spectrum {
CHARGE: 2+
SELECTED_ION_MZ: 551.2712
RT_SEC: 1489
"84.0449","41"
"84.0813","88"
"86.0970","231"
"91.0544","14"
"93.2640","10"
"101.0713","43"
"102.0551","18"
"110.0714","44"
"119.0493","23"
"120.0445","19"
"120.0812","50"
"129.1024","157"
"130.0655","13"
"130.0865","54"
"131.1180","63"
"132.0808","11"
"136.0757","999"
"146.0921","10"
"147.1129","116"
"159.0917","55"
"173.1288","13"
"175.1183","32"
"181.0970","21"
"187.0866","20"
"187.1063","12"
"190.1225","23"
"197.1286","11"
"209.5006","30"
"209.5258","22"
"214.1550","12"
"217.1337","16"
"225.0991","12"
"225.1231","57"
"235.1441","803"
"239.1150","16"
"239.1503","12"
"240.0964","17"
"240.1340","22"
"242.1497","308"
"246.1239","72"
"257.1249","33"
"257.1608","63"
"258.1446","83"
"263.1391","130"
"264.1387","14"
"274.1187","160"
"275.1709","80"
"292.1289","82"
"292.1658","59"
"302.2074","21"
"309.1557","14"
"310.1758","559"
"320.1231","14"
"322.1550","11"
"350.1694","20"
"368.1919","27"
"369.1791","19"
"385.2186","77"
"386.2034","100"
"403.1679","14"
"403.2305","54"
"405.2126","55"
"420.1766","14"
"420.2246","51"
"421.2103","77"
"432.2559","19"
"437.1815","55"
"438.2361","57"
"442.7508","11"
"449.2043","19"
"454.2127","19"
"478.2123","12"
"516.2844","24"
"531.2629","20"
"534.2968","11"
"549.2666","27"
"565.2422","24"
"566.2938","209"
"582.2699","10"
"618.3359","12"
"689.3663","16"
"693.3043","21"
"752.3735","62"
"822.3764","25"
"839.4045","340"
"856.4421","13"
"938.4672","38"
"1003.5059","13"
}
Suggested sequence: YVSWYQQK
ID confidence: 0.99
PTMs: none
Monoisotopic mass: 1100.5291 Da
Error: -1.1 ppm
Explained intensity: 63%
Bonds covered: 7 of 7
Precursor neutral mass: 1100.528 Da
Residues the ladder does not order: none
Fragment assignments:
84.0449 → imm. Q-NH3
84.0813 → imm. K-NH3
101.0713 → imm. Q
129.1024 → y1-H2O
130.0865 → y1-NH3
136.0757 → imm. Y
147.1129 → y1
159.0917 → imm. W
187.1063 → internal-VS
235.1441 → a2
246.1239 → internal-SW-CO
257.1249 → internal-QQ
257.1608 → y2-H2O
258.1446 → y2-NH3
263.1391 → b2
274.1187 → internal-SW
275.1709 → y2
292.1289 → internal-YQ
350.1694 → b3
385.2186 → y3-H2O
386.2034 → y3-NH3
403.2305 → y3
437.1815 → internal-SWY
478.2123 → internal-WYQ
549.2666 → y4-NH3
565.2422 → internal-SWYQ
566.2938 → y4
752.3735 → y5
822.3764 → y6-NH3
839.4045 → y6
938.4672 → y7

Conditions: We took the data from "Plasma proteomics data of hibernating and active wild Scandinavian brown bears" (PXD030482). The sample is from Ursus arctos arctos. Recorded for this sample: material: blood plasma (EDTA); extract: 50K MWCO filter permeate. For digestion, trypsin was used. Acquisition details: instrument Q Exactive HF, fragmentation HCD.